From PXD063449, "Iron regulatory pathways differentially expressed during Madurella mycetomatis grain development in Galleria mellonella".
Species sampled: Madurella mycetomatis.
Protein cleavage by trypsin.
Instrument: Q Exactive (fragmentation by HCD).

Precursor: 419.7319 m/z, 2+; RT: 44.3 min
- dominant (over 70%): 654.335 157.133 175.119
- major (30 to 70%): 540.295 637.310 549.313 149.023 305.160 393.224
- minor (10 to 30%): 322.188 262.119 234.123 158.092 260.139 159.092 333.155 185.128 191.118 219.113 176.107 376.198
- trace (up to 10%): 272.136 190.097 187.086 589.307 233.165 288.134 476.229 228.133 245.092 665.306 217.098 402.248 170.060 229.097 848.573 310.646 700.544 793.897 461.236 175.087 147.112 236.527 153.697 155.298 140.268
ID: ALNFAFR
Confidence: confident, 99%
Mods: none
Theoretical neutral mass: 837.4497 Da
Precursor error: -0.6 ppm
Cleavages seen: 5 of 6
Protein: ADP/ATP translocase (MMYC01_202288, A0A175W8L2)
Location: 95-101
Protein's organism: Madurella mycetomatis
Neutral mass: 837.449 Da
Peptide ends: one end was not made by the enzyme
Residues whose order the peaks leave open: A1-L2
Fragment annotation: y1 +R = 175.119 | y2 +F = 322.188 | y3 +A = 393.224 | y4 +F = 540.295 | y5 +N = 654.335 | b2 +AL = 185.128 | y1-NH3 = 158.092 | y2-NH3 = 305.160 | y3-NH3 = 376.198 | y5-NH3 = 637.310 | a2 = 157.133 | int(FA-CO) = 191.118 | int(FA) = 219.113 | int(LN) = 228.133 | int(NF-CO) = 234.123 | int(NF) = 262.119 | int(NFA) = 333.155